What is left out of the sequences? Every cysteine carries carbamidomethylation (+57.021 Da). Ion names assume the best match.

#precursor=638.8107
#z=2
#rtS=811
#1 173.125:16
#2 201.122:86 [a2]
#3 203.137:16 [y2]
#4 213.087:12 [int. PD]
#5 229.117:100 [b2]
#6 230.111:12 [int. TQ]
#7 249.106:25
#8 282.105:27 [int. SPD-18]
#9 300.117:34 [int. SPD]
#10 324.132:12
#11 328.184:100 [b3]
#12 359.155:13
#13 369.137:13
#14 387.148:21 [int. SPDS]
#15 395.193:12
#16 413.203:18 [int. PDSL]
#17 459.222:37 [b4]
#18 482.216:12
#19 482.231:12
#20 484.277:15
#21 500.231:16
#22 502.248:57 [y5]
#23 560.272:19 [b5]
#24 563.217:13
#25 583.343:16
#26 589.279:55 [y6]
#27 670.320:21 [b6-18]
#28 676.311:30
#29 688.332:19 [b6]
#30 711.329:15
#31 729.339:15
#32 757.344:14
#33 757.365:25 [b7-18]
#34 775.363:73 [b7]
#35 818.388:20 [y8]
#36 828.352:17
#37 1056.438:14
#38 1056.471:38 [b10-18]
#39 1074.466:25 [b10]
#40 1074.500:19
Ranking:
1. DIVMTQSPDSLA (prob. 99%)
Mods: none; Calculated mass: 1275.6017 Da; Explained intensity: 73%; Cleavages seen: 7 of 11; Source protein: Immunoglobulin kappa variable 4-1 (IGKV4-1, P06312); Protein positions: 21-32; Measured neutral mass: 1275.607 Da

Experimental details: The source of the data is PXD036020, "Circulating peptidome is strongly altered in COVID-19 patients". organism=Homo sapiens. The sample: material: citrate plasma; extract: peptides (anion exchange enrichment, C18 SPE); clinical group: SARS-CoV-2 negative control. The workflow contained no protease digestion step. Measured on Q Exactive Plus.